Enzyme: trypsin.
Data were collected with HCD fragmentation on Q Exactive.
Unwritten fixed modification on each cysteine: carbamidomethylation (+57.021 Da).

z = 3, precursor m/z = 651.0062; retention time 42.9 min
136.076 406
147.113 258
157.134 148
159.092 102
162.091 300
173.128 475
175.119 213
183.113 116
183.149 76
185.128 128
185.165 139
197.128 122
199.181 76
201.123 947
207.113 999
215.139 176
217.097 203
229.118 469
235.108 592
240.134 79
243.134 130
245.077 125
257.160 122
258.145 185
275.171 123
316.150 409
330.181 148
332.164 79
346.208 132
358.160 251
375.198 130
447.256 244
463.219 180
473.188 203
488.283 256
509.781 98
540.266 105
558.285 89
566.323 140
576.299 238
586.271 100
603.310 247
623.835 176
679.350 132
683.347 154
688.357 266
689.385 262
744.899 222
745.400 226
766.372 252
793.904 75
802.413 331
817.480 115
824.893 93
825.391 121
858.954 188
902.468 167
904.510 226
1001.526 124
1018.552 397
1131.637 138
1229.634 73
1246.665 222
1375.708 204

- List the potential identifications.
  FSLDIEDINSKIETAQK, 0.99

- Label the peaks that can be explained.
  147.113 = y1 +K, 275.171 = y2 +Q, 346.208 = y3 +A, 447.256 = y4 +T, 689.385 = y6 +IE, 817.480 = y7 +K, 904.510 = y8 +S, 1018.552 = y9 +N, 509.781 = y9 2+, 1131.637 = y10 +I, 566.323 = y10 2+, 1246.665 = y11 +D, 623.835 = y11 2+, 744.899 = y13 2+ +IE, 802.413 = y14 2+ +D, 858.954 = y15 2+ +L, 902.468 = y16 2+ +S, 235.108 = b2 +FS, 463.219 = b4 +LD, 576.299 = b5 +I, 1375.708 = b12, 688.357 = b12 2+, 257.160 = y2-H2O, 258.145 = y2-NH3, 1001.526 = y9-NH3, 1229.634 = y11-NH3, 793.904 = y14-NH3 2+, 217.097 = b2-H2O, 330.181 = b3-H2O, 679.350 = b12-H2O 2+, 207.113 = a2, 173.128 = int(SL-CO), 183.113 = int(SL-H2O), 201.123 = int(SL), 215.139 = int(IE-CO), 229.118 = int(LD), 243.134 = int(IE), 245.077 = int(ED), 316.150 = int(SLD), 358.160 = int(DIE), 473.188 = int(DIED), 745.400 = y13 2+ 13C